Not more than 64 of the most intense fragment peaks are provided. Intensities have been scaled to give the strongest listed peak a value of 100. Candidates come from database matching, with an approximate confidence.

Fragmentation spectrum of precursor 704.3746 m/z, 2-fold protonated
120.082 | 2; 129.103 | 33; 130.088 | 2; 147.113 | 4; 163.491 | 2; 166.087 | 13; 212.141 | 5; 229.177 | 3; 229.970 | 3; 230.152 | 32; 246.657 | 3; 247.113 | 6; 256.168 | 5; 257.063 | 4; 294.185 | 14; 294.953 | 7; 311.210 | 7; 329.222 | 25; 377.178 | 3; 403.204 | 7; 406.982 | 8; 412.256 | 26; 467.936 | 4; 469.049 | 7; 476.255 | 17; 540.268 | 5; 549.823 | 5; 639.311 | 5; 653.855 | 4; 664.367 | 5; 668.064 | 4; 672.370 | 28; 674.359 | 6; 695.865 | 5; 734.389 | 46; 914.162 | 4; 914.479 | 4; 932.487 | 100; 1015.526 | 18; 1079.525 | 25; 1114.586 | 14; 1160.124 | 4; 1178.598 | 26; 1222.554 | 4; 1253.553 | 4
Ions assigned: 147.113 y1, 294.185 y2, 734.389 y6, 932.487 y8, 1079.525 y9, 540.268 y9^2, 1178.598 y10, 653.855 y11^2, 230.152 b2, 329.222 b3, 476.255 b4, 674.359 b6, 129.103 y1-H2O, 130.088 y1-NH3, 914.479 y8-H2O, 1015.526 y9-CH4SO, 212.141 b2-H2O, 311.210 b3-H2O, 412.256 b4-CH4SO, 672.370 prec-CH4SO^2, 695.865 prec-NH3^2, 247.113 int VM[+15.9949], 639.311 int PTPTNQ, 120.082 Imm-F
Leading candidate: TKVM[+15.9949]PTPTNQFK
Match confidence: very strong, 99%
Other contenders: none
Mods: oxidation on M4; Chemical formula: C62H102N16O19S; Monoisotopic mass: 1406.7228 Da; Matched intensity: 80%; Source protein: G2 and S phase-expressed protein 1 (GTSE1, Q9NYZ3); Protein positions: 460-471; Organism: Homo sapiens

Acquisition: The sample material stems from Homo sapiens. The digesting enzyme was trypsin. The spectra were recorded with HCD fragmentation.